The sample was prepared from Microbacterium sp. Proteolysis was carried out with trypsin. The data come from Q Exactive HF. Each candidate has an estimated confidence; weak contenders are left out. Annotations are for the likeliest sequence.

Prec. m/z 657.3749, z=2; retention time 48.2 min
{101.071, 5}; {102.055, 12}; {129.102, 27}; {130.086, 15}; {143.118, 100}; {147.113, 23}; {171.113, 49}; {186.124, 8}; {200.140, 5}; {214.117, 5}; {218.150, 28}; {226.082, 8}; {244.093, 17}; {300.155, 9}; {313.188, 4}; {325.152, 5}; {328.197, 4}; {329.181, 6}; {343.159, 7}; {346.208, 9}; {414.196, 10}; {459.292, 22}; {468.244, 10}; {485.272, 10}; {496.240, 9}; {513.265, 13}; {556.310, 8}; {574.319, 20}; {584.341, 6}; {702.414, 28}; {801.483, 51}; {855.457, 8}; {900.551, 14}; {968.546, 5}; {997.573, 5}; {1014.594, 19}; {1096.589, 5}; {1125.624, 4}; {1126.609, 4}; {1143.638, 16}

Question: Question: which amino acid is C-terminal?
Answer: Lysine, symbol K.

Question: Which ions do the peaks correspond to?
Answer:
143.118 a2
801.483 y7
171.113 b2
218.150 y2
702.414 y6
129.102 y1-H2O
147.113 y1
459.292 y4
574.319 y5
1014.594 y9
244.093 internal-EN
1143.638 y10
130.086 y1-NH3
900.551 y8
513.265 b5
102.055 immonium E
485.272 a5
414.196 b4
496.240 b5-NH3
346.208 y3
300.155 b3
855.457 b8
226.082 internal-EN-H2O
186.124 internal-NV-CO
556.310 y5-H2O
343.159 internal-ENV
329.181 y3-NH3
101.071 immonium Q
997.573 y9-NH3
214.117 internal-NV
968.546 b9
325.152 internal-ENV-H2O
200.140 y2-H2O
1096.589 b10
328.197 y3-H2O
1126.609 y10-NH3
1125.624 y10-H2O
313.188 internal-NVV

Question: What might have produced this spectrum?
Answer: GIENVVKDLQAK [confident]

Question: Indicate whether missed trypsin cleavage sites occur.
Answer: 1: after K7.

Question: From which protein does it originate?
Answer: 50S ribosomal protein L28 (rpmB, A0ACD4B566, Microbacterium maritypicum), residues 63 to 74.

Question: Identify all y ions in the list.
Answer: y1, y2, y3, y4, y5, y6, y7, y8, y9 and y10.

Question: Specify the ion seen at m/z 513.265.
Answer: That's b5 at m/z 513.265, in other words the first 5 residues (GIENV), charge 1+.